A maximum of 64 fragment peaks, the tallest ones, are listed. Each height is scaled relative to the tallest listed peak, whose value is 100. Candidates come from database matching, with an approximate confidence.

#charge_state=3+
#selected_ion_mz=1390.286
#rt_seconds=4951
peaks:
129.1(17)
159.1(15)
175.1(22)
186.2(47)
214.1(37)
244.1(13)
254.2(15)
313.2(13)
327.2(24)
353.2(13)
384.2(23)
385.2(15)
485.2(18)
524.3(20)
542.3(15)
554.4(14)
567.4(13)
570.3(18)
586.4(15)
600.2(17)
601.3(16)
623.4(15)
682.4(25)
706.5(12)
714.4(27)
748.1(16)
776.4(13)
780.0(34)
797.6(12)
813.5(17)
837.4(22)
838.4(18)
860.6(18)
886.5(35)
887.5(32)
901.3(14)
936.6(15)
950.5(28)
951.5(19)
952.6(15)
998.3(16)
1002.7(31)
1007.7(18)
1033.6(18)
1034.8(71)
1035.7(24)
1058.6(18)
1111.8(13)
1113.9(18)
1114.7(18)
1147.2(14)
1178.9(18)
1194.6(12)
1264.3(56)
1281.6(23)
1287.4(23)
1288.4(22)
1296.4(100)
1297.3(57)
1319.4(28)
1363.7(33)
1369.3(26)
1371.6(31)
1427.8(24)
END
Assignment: NVLGWQDAN[+0.9840]STEFDPTTSHPVVVDMPEHNPGQMGGTM[+15.9949]R (less likely, 15%) or NVLGWQDANSTEFDPTTSHPVVVDMPEHNPGQ[+0.9840]M[+15.9949]GGTMR (less likely, 15%) or NVLGWQDANSTEFDPTTSHPVVVDMPEHN[+0.9840]PGQMGGTM[+15.9949]R (less likely, 10%) or NVLGWQDANSTEFDPTTSHPVVVDMPEHNP[+15.9949]GQ[+0.9840]MGGTMR (less likely, 5%) or other (about even, 55%)
Assigned peaks (top candidate):
ion	m/z
Imm-W	159.1
y1	175.1
a2	186.2
b2	214.1
b3	327.2
b4	384.2
a5	542.3
b5	570.3
y13 2+	714.4
y14 2+	780.0
b7	813.5
y15 2+	837.4
y17 2+	936.6
y9	950.5
y9 M+1	951.5
y19 2+	1034.8
y35 3+	1281.6
y24 2+	1296.4
y36 3+	1319.4
b25 2+	1371.6

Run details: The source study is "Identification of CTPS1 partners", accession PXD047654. Taxon: Homo sapiens. Sample details: strain: HEK293T; material: cells; extract: GFP-Trap immunoprecipitate, on-bead tryptic digest. For digestion, trypsin was used. Instrument: Orbitrap Fusion (fragmentation by HCD). Expect fragment mass errors of up to 0.5 m/z.